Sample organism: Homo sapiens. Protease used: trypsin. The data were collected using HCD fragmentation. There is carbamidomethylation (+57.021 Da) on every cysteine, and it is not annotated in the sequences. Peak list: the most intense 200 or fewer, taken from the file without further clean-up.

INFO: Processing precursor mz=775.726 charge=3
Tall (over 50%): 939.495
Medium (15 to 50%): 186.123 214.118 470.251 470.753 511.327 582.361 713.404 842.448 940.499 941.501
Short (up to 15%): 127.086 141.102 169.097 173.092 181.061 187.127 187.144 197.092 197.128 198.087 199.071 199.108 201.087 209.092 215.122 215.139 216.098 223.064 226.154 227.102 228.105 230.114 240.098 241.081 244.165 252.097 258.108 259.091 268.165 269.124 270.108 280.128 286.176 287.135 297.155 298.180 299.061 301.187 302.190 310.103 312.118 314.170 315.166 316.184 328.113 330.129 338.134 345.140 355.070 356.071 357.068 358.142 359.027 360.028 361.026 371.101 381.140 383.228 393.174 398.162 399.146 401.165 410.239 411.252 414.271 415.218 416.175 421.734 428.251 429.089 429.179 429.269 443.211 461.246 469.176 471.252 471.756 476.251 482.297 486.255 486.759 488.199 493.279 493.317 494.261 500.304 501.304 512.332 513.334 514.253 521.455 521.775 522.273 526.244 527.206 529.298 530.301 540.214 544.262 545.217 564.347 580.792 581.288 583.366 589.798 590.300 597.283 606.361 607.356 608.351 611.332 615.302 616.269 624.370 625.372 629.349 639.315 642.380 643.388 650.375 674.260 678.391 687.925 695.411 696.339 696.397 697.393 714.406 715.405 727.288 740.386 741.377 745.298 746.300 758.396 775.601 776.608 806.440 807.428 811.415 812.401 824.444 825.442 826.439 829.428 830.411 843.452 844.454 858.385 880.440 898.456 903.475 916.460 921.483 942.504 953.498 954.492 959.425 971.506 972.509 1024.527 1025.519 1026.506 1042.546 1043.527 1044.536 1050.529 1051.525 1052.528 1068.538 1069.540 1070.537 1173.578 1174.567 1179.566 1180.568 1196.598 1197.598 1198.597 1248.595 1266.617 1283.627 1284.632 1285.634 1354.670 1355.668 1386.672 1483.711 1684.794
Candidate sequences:
  NVTLTLAEEASQEPEMAPLGPK | 99%
Formula: C100H165N25O36S; Monoisotopic mass: 2324.1570 Da; Organism: Homo sapiens; Observed mass: 2324.156 Da
Fragment ions: 141.10: internal-AP-CO | 169.10: internal-AP | 173.09: internal-AE-CO | 186.12: a2 | 187.13: a2 M+1 | 187.14: internal-TL-CO | 197.09: b2-NH3 | 197.13: internal-TL-H2O | 198.09: internal-SQ-H2O | 199.11: internal-EP-CO | 201.09: internal-AE | 209.09: internal-EP-H2O | 214.12: b2 | 215.12: b2 M+1 | 215.14: internal-TL | 216.10: internal-SQ | 226.15: y2-H2O | 227.10: internal-EP | 228.11: internal-EP M+1 | 230.11: internal-QE-CO | 240.10: internal-QE-H2O | 241.08: internal-EE-H2O | 244.17: y2 | 258.11: internal-QE | 259.09: internal-EE | 268.17: internal-PLG | 269.12: internal-ASQ-H2O | 286.18: internal-TLA | 287.14: internal-ASQ | 297.16: b3-H2O | 301.19: y3 | 302.19: y3 M+1 | 312.12: internal-AEE-H2O | 314.17: internal-LAE | 315.17: b3 | 316.18: internal-TLT | 330.13: internal-AEE | 345.14: internal-SQE | 358.14: internal-PEM | 401.17: internal-AEEA | 410.24: b4-H2O | 414.27: y4 | 415.22: internal-TLAE | 416.18: internal-EASQ | 428.25: b4 | 429.18: internal-PEMA | 429.27: internal-TLTL | 443.21: internal-LAEE | 461.25: y9-H2O²⁺ | 470.25: y9²⁺ | 470.75: y9²⁺ M+1 | 471.25: y9²⁺ M+2 | 471.76: y9²⁺ M+3 | 501.30: a5 | 511.33: y5 | 512.33: y5 M+1 | 513.33: y5 M+2 | 529.30: b5 | 530.30: b5 M+1 | 582.36: y6 | 583.37: y6 M+1 | 589.80: y11-H2O²⁺ | 590.30: y11-H2O²⁺ M+1 | 624.37: b6-H2O | 625.37: b6-H2O M+1 | 639.32: internal-PEMAPL | 642.38: b6 | 643.39: b6 M+1 | 695.41: b7-H2O | 696.40: b7-NH3 | 713.40: y7 | 714.41: y7 M+1 | 715.41: y7 M+2 | 824.44: b8-H2O | 825.44: b8-H2O M+1 | 826.44: b8-H2O M+2 | 921.48: y9-H2O | 939.50: y9 | 940.50: y9 M+1 | 941.50: y9 M+2 | 942.50: y9 M+3 | 953.50: b9-H2O | 971.51: b9 | 972.51: b9 M+1 | 1024.53: b10-H2O | 1042.55: b10 | 1050.53: y10-H2O | 1051.53: y10-H2O M+1 | 1052.53: y10-H2O M+2 | 1068.54: y10 | 1069.54: y10 M+1 | 1070.54: y10 M+2 | 1179.57: y11-NH3 | 1180.57: y11-NH3 M+1 | 1196.60: y11 | 1197.60: y11 M+1 | 1198.60: y11 M+2 | 1283.63: y12 | 1284.63: y12 M+1 | 1285.63: y12 M+2 | 1354.67: y13 | 1355.67: y13 M+1 | 1386.67: b13 | 1483.71: b14